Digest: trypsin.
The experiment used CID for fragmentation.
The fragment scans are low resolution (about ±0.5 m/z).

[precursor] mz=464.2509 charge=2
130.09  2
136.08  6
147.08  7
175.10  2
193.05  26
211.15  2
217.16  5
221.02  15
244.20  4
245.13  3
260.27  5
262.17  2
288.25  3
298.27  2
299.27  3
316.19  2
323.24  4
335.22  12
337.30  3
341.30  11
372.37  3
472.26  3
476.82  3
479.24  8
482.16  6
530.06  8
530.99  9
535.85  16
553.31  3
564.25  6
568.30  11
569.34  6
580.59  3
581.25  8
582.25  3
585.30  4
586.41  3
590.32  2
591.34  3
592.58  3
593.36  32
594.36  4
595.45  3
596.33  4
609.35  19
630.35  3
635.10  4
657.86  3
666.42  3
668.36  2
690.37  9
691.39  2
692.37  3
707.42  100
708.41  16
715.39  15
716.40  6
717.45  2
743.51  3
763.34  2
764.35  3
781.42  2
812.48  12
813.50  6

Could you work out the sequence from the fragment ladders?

The precursor ion at m/z 464.2509 carries charge 2+, so its neutral mass is 926.487 Da.

Reading from the C-terminal end, the y series starts at water plus a proton (19.018):
y1 147.08: +128.06 = K/Q
y2 260.27: +113.19 = L/I
y(n) 593.36: +333.09 = a gap that fits F + W, or M(+15.99) + W (order open)
y(n) 707.42: +114.06 = N
Between the last y ion and the whole peptide (MH+): 220.07 = a gap that fits G + Y (order open)

b ions, from the N-terminus, starting at a proton (1.007):
b2 221.02: +220.01 = a gap that fits G + Y (order open)
b3 335.22: +114.20 = N
b4 482.16: +146.94 = F
b5 581.25: +99.09 = V
b6 668.36: +87.11 = S
b7 781.42: +113.06 = L/I
Mass difference, last b ion to MH+ minus H2O: 128.06 = K/Q

From these steps alone: <gap 220.01>NFVSL(K/Q). Leu and Ile weigh the same, so both are written L.

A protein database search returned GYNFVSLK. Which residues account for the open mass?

220.01 Da is GY, whose residues add up to 220.085.
Calculated mass 926.486 Da; observed 926.487 Da.

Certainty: 99%
What each peak is: 147.08 = y1, 260.27 = y2, 593.36 = y5, 707.42 = y6, 221.02 = b2, 335.22 = b3, 482.16 = b4, 581.25 = b5, 668.36 = b6, 781.42 = b7, 130.09 = y1-NH3, 690.37 = y6-NH3, 564.25 = b5-NH3, 763.34 = b7-H2O, 764.35 = b7-NH3, 193.05 = a2, 136.08 = Y immonium, 582.25 = b5 M+1, 594.36 = y5 M+1, 691.39 = y6-NH3 M+1, 708.41 = y6 M+1